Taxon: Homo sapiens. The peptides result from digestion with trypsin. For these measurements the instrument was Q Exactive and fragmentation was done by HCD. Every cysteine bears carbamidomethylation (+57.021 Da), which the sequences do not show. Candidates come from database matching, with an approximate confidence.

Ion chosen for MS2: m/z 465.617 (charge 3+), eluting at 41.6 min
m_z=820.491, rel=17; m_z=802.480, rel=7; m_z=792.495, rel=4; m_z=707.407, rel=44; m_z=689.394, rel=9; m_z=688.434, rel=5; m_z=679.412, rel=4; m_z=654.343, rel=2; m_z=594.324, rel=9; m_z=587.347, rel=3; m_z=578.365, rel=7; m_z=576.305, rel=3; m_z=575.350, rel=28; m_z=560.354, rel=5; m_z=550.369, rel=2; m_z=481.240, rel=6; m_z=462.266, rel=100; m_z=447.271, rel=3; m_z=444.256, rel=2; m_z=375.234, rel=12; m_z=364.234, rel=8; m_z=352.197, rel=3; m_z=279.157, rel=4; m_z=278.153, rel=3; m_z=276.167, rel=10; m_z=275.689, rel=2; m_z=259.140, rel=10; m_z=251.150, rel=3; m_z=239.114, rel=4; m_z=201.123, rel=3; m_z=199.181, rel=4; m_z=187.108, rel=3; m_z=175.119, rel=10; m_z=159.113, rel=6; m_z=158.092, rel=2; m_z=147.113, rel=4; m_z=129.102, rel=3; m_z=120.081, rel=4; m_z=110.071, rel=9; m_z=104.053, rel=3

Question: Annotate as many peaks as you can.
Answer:
ion	m/z
Imm-H	110.071
y1-17	158.092
internal-SV-28	159.113
y1	175.119
internal-SV	187.108
a2	199.181
internal-IS	201.123
internal-HT	239.114
internal-LH	251.150
y2-17	259.140
y2	276.167
internal-LHT	352.197
b3	364.234
y3	375.234
y4-18	444.256
b4-18	447.271
y4	462.266
internal-HTLE	481.240
a5	550.369
b5-18	560.354
y5	575.350
b5	578.365
a6	679.412
y6	688.434
b6-18	689.394
b6	707.407
a7	792.495
b7-18	802.480
b7	820.491

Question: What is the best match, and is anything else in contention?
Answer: ILHTLEIISVTR [0.99]

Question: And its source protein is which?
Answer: Obscurin (OBSCN, Q5VST9), residues 5314 to 5325.

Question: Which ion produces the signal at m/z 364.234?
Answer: That peak, m/z 364.234, is b3: the first 3 residues (ILH), charge 1+.

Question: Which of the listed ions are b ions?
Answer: b3, b5, b6 and b7.

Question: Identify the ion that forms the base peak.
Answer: m/z: 462.266 | Ion: y4 | Description: the last 4 residues (SVTR), charge 1+